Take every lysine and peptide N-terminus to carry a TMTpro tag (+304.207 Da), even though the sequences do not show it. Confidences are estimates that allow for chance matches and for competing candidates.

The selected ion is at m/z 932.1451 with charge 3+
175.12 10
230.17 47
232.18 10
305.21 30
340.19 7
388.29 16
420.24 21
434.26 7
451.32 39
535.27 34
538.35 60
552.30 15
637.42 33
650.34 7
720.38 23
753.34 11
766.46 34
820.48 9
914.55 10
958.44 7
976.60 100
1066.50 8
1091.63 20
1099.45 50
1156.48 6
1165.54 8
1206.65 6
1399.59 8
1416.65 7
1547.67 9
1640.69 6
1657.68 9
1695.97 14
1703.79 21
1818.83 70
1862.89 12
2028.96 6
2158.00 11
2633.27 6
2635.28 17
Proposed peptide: DDW[Dioxidation]SGSDGKDDPIEVSK
Estimated probability: 90%
Formula: C101[13C]21H191N23[15N]6O44; Calculated monoisotopic mass: 2793.4126 Da; Bond coverage: 13 of 16; Protein: Nuclear pore complex protein Nup133 (Nup133, Q8R0G9); Location: 1080-1096; Organism: Mus musculus; Measured neutral mass: 2793.413 Da; Order not shown by the fragments: S4-D7
Marked peaks:
m/z 451.32: y1+
m/z 538.35: y2+
m/z 637.42: y3+
m/z 766.46: y4+
m/z 976.60: y6+
m/z 1091.63: y7+
m/z 1206.65: y8+
m/z 1695.97: y10+
m/z 420.24: b1+
m/z 535.27: b2+
m/z 753.34: b3+
m/z 1099.45: b7+
m/z 1156.48: b8+
m/z 1703.79: b10+
m/z 1818.83: b11+
m/z 958.44: b12++
m/z 2028.96: b13+
m/z 2158.00: b14+
m/z 340.19: internal-PIE
m/z 720.38: internal-DGKD
m/z 305.21: tag ion

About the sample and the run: The sample analysed here came from Mus musculus. Conditions of this sample: strain: C57BL/6J; genotype: wild type; mixed in run: ages 6, 15, 24 and 30 months. Digestion was done with trypsin. Measurements were performed with Orbitrap Fusion Lumos as the instrument.